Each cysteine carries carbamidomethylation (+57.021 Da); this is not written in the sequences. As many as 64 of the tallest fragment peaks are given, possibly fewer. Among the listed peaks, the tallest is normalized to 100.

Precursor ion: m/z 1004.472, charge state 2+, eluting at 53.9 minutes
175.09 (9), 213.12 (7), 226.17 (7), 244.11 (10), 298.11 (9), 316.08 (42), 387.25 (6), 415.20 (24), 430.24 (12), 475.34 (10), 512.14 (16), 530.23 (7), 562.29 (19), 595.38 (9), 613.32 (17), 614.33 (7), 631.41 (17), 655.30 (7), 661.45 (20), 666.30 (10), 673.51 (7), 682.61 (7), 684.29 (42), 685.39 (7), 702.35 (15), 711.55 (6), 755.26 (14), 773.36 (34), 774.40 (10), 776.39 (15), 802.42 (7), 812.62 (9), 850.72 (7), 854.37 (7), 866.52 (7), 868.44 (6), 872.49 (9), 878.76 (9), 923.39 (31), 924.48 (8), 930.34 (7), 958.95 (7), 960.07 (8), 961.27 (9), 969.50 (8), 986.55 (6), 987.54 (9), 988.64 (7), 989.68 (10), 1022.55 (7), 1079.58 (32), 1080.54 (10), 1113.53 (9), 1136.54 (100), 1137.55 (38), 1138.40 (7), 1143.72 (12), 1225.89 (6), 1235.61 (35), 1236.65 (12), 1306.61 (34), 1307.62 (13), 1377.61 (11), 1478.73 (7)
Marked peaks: y1 +R at 175.09 | y4 +NAD at 475.34 | y5 +S at 562.29 | y6 +V at 661.45 | y7 +D at 776.39 | y8 +F at 923.39 | y9 +V at 1022.55 | y10 +G at 1079.58 | y11 +G at 1136.54 | y12 +V at 1235.61 | y13 +A at 1306.61 | y14 +A at 1377.61 | y15 +T at 1478.73 | b4 at 316.08 | b5 +V at 415.20 | b6 +D at 530.23 | b7 +T at 631.41 | b8 +A at 702.35 | b9 +A at 773.36 | b10 +V at 872.49 | b12 +GG at 986.55 | y18-H2O++ at 866.52 | b4-H2O at 298.11 | b6-H2O at 512.14 | b7-H2O at 613.32 | b8-H2O at 684.29 | b9-H2O at 755.26 | b10-H2O at 854.37 | a5 at 387.25 | b7-H2O isotope at 614.33 | b8-H2O isotope at 685.39 | b9 isotope at 774.40 | y8 isotope at 924.48 | y10 isotope at 1080.54 | y11 isotope at 1137.55 | y12 isotope at 1236.65 | y13 isotope at 1307.62
First choice: (+43.01)-GTGGVDTAAVGGVFDVSNADR
Confidence in the match: 80%
Measured neutral mass: 2006.929 Da

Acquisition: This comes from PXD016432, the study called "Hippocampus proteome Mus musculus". The sample was taken from Mus musculus. Proteolytic enzyme: trypsin. Recorded with HCD fragmentation (instrument: Orbitrap Fusion ETD). MS2 resolution: low (0.5 m/z tolerance).